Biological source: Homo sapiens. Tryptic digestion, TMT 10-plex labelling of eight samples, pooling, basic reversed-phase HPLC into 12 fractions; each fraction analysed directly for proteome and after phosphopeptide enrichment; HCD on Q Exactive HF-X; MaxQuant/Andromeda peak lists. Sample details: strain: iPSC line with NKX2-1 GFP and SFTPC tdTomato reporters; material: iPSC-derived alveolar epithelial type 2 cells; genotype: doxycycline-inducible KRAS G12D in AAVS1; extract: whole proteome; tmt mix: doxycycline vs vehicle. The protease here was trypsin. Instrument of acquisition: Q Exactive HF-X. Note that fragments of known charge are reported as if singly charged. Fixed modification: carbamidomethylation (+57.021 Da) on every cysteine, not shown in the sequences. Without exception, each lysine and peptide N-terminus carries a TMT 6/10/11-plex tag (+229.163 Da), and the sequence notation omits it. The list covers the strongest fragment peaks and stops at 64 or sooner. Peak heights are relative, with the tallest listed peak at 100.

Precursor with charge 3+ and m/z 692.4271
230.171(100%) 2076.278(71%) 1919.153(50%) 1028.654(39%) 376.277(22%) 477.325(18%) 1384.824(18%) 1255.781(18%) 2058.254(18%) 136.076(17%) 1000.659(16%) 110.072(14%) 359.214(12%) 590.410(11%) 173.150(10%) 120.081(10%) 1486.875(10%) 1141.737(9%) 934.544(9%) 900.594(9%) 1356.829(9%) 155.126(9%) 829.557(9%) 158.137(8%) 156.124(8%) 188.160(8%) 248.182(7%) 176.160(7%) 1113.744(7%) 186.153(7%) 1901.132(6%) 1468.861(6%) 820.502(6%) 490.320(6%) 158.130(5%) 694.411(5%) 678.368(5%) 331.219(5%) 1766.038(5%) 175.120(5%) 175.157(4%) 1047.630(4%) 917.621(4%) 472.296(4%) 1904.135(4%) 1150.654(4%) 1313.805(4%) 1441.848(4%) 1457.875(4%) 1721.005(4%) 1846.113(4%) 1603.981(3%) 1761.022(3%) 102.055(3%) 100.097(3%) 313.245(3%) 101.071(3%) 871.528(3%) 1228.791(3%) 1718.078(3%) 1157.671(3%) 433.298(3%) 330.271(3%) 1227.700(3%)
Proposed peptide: ELKAQLNETLTK
P(correct): 99%
Other possibilities: nothing close
Molecular formula: C84[13C]12H166N19[15N]3O27 | Monoisotopic mass: 2074.2606 Da | Precursor mass error: -0.6 ppm | Intensity explained: 48% | Cleavages seen: 11 of 11 | Source protein: Isoform 3 of Kinectin (KTN1, Q86UP2-3) | Organism: Homo sapiens | Order not fixed by the main ion series: none
Matched peaks:
230.171(100%) [cleaved tag] 2076.278(71%) [unknown] 1919.153(50%) [unknown] 1028.654(39%) [b5] 376.277(22%) [y1] 477.325(18%) [y2] 1384.824(18%) [b8] 1255.781(18%) [b7] 2058.254(18%) [unknown] 136.076(17%) [unknown] 1000.659(16%) [a5] 110.072(14%) [unknown] 359.214(12%) [b1] 590.410(11%) [y3] 173.150(10%) [unknown] 120.081(10%) [unknown] 1486.875(10%) [unknown] 1141.737(9%) [b6] 934.544(9%) [y6] 900.594(9%) [b4] 1356.829(9%) [a8] 155.126(9%) [unknown] 829.557(9%) [b3] 158.137(8%) [unknown] 156.124(8%) [unknown] 188.160(8%) [unknown] 248.182(7%) [unknown] 176.160(7%) [unknown] 1113.744(7%) [a6] 186.153(7%) [unknown] 1901.132(6%) [unknown] 1468.861(6%) [unknown] 820.502(6%) [y5] 490.320(6%) [unknown] 158.130(5%) [unknown] 694.411(5%) [unknown] 678.368(5%) [unknown] 331.219(5%) [a1] 1766.038(5%) [unknown] 175.120(5%) [unknown] 175.157(4%) [unknown] 1047.630(4%) [y7] 917.621(4%) [unknown] 472.296(4%) [b2] 1904.135(4%) [unknown] 1150.654(4%) [unknown] 1313.805(4%) [unknown] 1441.848(4%) [unknown] 1457.875(4%) [unknown] 1721.005(4%) [unknown] 1846.113(4%) [unknown] 1603.981(3%) [y10] 1761.022(3%) [unknown] 102.055(3%) [imm. E] 100.097(3%) [unknown] 313.245(3%) [unknown] 101.071(3%) [imm. Q] 871.528(3%) [unknown] 1228.791(3%) [unknown] 1718.078(3%) [unknown] 1157.671(3%) [y8-18] 433.298(3%) [unknown] 330.271(3%) [unknown] 1227.700(3%) [unknown]